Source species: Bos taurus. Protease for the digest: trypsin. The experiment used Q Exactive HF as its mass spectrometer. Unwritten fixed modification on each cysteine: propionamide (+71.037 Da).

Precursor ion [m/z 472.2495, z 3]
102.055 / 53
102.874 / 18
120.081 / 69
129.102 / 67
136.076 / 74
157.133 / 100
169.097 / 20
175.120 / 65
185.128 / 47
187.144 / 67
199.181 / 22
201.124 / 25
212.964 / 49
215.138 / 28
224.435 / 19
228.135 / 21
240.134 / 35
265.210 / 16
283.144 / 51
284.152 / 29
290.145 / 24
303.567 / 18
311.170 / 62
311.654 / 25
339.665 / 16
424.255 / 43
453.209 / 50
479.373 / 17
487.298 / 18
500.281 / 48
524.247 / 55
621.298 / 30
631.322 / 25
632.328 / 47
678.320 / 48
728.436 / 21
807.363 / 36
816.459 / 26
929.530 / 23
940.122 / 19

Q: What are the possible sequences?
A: ALPAAAIEGPAYN[Deamidated]R [firm, 99%]

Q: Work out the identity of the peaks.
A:
* 175.12 = y1
* 290.15 = y2
* 453.21 = y3
* 524.25 = y4
* 621.30 = y5
* 678.32 = y6
* 339.67 = y6++
* 807.36 = y7
* 185.13 = b2
* 424.26 = b5
* 157.13 = a2
* 240.13 = int PAA
* 311.17 = int PAAA
* 102.06 = immonium E
* 136.08 = immonium Y

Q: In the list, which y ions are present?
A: y1, y2, y3, y4, y5, y6 and y7.